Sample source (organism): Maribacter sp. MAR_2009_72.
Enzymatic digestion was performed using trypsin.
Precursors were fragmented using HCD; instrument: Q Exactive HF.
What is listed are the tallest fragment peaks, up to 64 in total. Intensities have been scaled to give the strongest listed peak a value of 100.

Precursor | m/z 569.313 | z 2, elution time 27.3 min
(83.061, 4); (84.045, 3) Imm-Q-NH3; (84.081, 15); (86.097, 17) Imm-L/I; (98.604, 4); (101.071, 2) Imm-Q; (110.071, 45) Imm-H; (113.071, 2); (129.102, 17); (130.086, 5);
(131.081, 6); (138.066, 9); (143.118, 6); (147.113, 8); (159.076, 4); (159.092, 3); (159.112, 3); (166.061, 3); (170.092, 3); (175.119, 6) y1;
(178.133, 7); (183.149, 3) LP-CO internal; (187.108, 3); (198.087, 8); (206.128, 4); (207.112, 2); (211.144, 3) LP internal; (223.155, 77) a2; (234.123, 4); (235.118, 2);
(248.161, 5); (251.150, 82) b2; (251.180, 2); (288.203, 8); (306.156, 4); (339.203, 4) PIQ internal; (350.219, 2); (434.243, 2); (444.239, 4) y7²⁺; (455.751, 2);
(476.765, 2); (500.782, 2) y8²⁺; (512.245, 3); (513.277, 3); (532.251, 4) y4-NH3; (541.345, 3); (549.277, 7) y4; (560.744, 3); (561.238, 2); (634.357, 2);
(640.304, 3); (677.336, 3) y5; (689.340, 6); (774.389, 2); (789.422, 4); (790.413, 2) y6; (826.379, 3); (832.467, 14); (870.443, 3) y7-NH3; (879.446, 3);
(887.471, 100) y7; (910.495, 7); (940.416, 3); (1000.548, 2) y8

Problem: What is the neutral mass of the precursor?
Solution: 1136.611 Da [(m/z − 1.00728) × 2].

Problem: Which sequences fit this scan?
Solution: HLPIQPNYR (prob. 99%)

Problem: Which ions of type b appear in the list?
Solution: b2.

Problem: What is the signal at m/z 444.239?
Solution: Assignment for m/z 444.239: y7²⁺, i.e. the last 7 residues (PIQPNYR), charge 2+.

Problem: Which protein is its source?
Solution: Pyrimidine operon attenuation protein / uracil phosphoribosyltransferase (SAMN05192540_0062, A0A1H4J1G7, Maribacter dokdonensis), residues 141 to 149; it is shared, with other genes numbering 2.

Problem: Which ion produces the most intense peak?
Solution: The ion at m/z 887.471 is y7, corresponding to the last 7 residues (PIQPNYR), charge 1+.